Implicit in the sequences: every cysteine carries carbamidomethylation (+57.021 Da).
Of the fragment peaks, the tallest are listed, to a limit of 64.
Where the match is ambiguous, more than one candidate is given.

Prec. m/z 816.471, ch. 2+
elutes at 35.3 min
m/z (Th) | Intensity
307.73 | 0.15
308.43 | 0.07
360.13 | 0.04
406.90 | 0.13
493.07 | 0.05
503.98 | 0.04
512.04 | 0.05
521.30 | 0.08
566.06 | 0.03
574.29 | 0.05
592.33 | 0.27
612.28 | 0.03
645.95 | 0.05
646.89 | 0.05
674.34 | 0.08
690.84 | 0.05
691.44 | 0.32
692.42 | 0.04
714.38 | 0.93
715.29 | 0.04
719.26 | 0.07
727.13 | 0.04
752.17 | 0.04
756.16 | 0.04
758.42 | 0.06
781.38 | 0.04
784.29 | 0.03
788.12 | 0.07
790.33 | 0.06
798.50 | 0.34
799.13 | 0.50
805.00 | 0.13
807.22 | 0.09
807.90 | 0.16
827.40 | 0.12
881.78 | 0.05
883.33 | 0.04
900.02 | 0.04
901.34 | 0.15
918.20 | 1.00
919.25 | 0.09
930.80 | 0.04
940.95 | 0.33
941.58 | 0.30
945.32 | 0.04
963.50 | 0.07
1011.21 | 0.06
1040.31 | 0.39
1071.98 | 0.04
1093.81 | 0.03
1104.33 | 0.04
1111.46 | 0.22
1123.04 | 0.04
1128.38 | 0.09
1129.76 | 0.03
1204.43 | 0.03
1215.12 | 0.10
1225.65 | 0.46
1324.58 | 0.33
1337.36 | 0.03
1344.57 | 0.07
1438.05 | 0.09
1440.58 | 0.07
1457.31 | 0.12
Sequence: GHLVNAVNIPLSELR
Confidence: confident
Molecular formula: C72H122N22O21
Theoretical neutral mass: 1630.9155 Da
Backbone bonds with an ion: 10 of 14
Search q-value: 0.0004
Source protein: NADPH-dependent 2,4-dienoyl-CoA reductase/sulfur reductase-like enzyme (C8U37_10848, A0A2T5IKY5)
Protein's organism: Trichococcus patagoniensis
Residues the ladder does not order: G1-H2, P10-L11, S12-E13, L14-R15
Ions assigned: b3 (307.73), b4 (406.90), a5 (493.07), b6-H2O (574.29), b6 (592.33), b7-NH3 (674.34), b7 (691.44), b7 iso1 (692.42), y6 (714.38), y6 iso1 (715.29), y13^2 (719.26), b8 (805.00), p-H2O^2 (807.22), y7 (827.40), b9-NH3 (901.34), b9 (918.20), b9 iso1 (919.25), y8 (941.58), y9 (1040.31), y10 (1111.46), b11 (1128.38), y11 (1225.65), y12 (1324.58), b13 (1344.57), b14-NH3 (1440.58)

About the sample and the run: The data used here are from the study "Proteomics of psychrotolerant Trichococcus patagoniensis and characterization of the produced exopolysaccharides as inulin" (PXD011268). This one is from Trichococcus patagoniensis. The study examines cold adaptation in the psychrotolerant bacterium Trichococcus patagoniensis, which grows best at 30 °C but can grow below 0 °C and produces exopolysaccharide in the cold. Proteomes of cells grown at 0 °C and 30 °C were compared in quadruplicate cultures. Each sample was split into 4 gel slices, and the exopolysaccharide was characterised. Cells lysed by French press; 40 µg protein run briefly on SDS gel, Coomassie stained, reduced and carbamidomethylated, cut into 4 slices, in-gel trypsin digestion; nanoLC–LTQ-Orbitrap XL MS/MS. The sample: strain: DSM 18806T; material: cells; treatment: growth at 0 °C; extract: French press lysate, in-gel tryptic digest; fraction: gel slice b. The peptides come from proteins digested with trypsin. The peptide ions were fragmented by CID. Low-resolution MS/MS; allow 0.5 m/z on fragment masses.